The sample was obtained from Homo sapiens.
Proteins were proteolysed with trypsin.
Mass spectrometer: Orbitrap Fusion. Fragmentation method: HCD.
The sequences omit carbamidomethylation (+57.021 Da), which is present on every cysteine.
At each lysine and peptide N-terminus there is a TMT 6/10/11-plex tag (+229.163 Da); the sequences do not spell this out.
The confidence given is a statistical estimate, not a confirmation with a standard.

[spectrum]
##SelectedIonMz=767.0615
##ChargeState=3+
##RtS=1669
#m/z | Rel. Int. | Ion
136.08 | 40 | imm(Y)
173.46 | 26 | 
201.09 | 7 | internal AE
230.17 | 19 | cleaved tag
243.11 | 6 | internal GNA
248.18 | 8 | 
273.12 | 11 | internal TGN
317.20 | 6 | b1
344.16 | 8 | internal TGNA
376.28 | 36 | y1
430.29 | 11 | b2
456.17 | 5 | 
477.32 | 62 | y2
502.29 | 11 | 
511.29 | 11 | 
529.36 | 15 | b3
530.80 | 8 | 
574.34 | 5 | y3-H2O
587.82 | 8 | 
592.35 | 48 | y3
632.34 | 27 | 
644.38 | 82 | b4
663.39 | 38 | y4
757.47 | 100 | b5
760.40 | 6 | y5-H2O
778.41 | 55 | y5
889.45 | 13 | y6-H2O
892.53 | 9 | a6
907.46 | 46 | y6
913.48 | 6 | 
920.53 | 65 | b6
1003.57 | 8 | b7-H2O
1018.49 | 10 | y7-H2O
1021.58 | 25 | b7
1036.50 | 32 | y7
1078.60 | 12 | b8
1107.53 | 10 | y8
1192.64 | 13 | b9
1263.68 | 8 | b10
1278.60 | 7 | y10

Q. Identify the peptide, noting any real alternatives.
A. SIVDLYTGNAEEDADTK, very strong, 99%

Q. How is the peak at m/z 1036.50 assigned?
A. The signal at m/z 1036.50 corresponds to y7, namely the last 7 residues (EEDADTK), charge 1+.